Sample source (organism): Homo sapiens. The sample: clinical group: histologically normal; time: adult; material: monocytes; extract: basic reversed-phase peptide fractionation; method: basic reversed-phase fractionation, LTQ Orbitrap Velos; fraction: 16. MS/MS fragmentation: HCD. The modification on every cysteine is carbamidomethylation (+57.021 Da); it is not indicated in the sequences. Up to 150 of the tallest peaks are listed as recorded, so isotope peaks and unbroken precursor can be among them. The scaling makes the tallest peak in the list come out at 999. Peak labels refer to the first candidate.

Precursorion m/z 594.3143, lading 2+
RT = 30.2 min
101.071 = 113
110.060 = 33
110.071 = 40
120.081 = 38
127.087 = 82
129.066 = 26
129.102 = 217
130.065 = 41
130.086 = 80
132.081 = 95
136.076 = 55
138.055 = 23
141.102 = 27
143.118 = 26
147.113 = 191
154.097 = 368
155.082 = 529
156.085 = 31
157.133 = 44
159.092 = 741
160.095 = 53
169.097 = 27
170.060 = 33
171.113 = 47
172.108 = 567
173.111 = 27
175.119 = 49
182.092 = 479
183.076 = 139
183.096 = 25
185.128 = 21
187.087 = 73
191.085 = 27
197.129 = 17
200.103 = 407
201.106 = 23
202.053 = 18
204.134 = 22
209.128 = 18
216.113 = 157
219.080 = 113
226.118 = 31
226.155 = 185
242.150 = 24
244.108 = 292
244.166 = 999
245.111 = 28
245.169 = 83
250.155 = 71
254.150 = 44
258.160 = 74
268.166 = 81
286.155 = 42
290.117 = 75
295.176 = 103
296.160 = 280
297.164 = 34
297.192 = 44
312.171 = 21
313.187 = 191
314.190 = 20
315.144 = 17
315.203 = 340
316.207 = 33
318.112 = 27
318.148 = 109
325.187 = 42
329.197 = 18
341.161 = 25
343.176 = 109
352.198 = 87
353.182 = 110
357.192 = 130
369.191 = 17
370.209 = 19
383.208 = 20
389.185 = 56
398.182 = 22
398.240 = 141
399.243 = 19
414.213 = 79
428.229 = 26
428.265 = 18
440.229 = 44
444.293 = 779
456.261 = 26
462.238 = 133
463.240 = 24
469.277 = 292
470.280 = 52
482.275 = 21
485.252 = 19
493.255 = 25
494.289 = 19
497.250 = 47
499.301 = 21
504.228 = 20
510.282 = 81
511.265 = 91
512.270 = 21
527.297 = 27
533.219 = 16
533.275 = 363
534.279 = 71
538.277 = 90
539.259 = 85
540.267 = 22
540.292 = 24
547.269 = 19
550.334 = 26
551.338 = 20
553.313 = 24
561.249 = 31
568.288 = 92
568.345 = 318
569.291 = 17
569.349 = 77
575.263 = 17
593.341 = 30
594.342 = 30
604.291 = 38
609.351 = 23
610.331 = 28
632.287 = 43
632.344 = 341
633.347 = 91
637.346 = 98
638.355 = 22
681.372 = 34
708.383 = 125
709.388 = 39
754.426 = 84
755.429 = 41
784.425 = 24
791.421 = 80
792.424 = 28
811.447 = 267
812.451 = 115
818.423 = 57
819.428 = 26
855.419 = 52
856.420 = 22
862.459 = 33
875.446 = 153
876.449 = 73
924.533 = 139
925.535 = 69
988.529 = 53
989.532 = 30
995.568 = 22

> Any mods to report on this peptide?
Yes, modified as follows: oxidation on M8.

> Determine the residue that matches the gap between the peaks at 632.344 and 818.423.
With a residue mass of 186.079, tryptophan (W) matches the gap of 186.079.

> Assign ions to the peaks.
147.113 [y1] | 244.166 [y2] | 315.203 [y3] | 462.238 [y4] | 533.275 [y5] | 632.344 [y6] | 818.423 [y7] | 875.446 [y8] | 988.529 [y9] | 200.103 [b2] | 313.187 [b3] | 370.209 [b4] | 129.102 [y1-H2O] | 130.086 [y1-NH3] | 226.155 [y2-H2O] | 297.192 [y3-H2O] | 398.240 [y4-CH4SO] | 469.277 [y5-CH4SO] | 568.345 [y6-CH4SO] | 754.426 [y7-CH4SO] | 811.447 [y8-CH4SO] | 924.533 [y9-CH4SO] | 995.568 [y10-CH4SO] | 182.092 [b2-H2O] | 183.076 [b2-NH3] | 295.176 [b3-H2O] | 296.160 [b3-NH3] | 352.198 [b4-H2O] | 353.182 [b4-NH3] | 538.277 [b5-H2O] | 539.259 [b5-NH3] | 637.346 [b6-H2O] | 708.383 [b7-H2O] | 855.419 [b8-H2O] | 101.071 [a1] | 172.108 [a2] | 141.102 [int(AP-CO)] | 143.118 [int(LG-CO)] | 157.133 [int(AL-CO)] | 169.097 [int(AP)] | 171.113 [int(LG)] | 185.128 [int(AL)] | 191.085 [int(AM[Oxidation]-CO)] | 216.113 [int(GW-CO)] | 219.080 [int(AM[Oxidation])] | 242.150 [int(ALG)] | 244.108 [int(GW)] | 258.160 [int(WV-CO)] | 286.155 [int(WV)] | 290.117 [int(AM[Oxidation]A)] | 318.148 [int(VAM[Oxidation])] | 343.176 [int(GWV)] | 357.192 [int(LGW)] | 389.185 [int(VAM[Oxidation]A)] | 414.213 [int(GWVA)] | 428.229 [int(ALGW)] | 456.261 [int(LGWV)] | 504.228 [int(WVAM[Oxidation])] | 159.092 [imm(W)] | 160.095 [imm(W) isotope] | 173.111 [a2 isotope] | 183.096 [b2-H2O isotope] | 201.106 [b2 isotope] | 245.111 [int(GW) isotope] | 245.169 [y2 isotope] | 297.164 [b3-NH3 isotope] | 314.190 [b3 isotope] | 316.207 [y3 isotope] | 399.243 [y4-CH4SO isotope] | 463.240 [y4 isotope] | 470.280 [y5-CH4SO isotope] | 534.279 [y5 isotope] | 540.267 [b5-NH3 isotope] | 569.349 [y6-CH4SO isotope] | 633.347 [y6 isotope] | 638.355 [b6-H2O isotope] | 709.388 [b7-H2O isotope] | 755.429 [y7-CH4SO isotope] | 812.451 [y8-CH4SO isotope] | 819.428 [y7 isotope] | 856.420 [b8-H2O isotope] | 876.449 [y8 isotope] | 925.535 [y9-CH4SO isotope] | 989.532 [y9 isotope]

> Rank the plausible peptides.
QALGWVAM[Oxidation]APK
Reliability: 0.99

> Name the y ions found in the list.
y1, y2, y3, y4, y5, y6, y7, y8 and y9.

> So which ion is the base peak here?
m/z 244.166 is assigned as y2, that is, the last 2 residues (PK), charge 1+.

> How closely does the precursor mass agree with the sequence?
The error is -2.4 ppm relative to the theoretical m/z of 594.3157.

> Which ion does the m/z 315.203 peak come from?
The peak at m/z 315.203 is y3: the last 3 residues (APK), charge 1+.